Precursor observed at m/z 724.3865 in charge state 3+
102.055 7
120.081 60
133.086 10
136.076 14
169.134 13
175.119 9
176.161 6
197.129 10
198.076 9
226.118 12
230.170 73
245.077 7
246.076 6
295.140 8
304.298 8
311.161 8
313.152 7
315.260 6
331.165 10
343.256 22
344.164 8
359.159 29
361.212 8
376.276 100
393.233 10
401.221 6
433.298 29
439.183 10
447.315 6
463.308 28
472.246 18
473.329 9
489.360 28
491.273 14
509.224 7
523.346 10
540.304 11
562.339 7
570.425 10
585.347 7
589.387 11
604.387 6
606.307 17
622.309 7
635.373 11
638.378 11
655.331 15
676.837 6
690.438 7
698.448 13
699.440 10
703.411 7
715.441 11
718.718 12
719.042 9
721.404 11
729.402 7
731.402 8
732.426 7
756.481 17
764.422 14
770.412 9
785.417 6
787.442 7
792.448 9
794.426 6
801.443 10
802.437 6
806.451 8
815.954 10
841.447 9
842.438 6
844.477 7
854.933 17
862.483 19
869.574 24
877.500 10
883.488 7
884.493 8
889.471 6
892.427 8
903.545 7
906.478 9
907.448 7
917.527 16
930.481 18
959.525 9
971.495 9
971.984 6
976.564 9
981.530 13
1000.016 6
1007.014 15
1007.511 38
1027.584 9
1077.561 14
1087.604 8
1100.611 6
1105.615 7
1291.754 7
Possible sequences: {"(tmt)-M(ox)LPVDEFLPVM(ox)FDK(tmt)": "90%"}
Chemical formula: C95[13C]8H161N17[15N]2O27S2
Precursor mass error: -3.8 ppm
Intensity explained: 30%
Bond coverage: 9 of 13
Observed mass: 2170.138 Da
Order not shown by the fragments: M1-L2, P3-D5, F12-D13
Labelled peaks: 102.06 imm E; 120.08 imm F; 230.17 whole tag; 344.16 internal PVM(ox); 376.28 y1; 491.27 y6++; 523.35 b3-CH4SO; 638.38 y3; 718.72 prec-NH3+++; 785.42 y4; 801.44 b5; 841.45 y12++; 884.49 y5; 889.47 y13-NH3++; 930.48 b6; 981.53 y6; 1077.56 b7

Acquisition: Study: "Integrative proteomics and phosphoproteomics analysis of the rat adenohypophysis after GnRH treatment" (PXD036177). Sample organism: Rattus norvegicus. Sample conditions: material: adenohypophysis; multiplexed conditions: negative control and GnRH (gonadorelin) treated. Peptides were generated by digestion with trypsin. Which instrument and fragmentation? Q Exactive HF and HCD.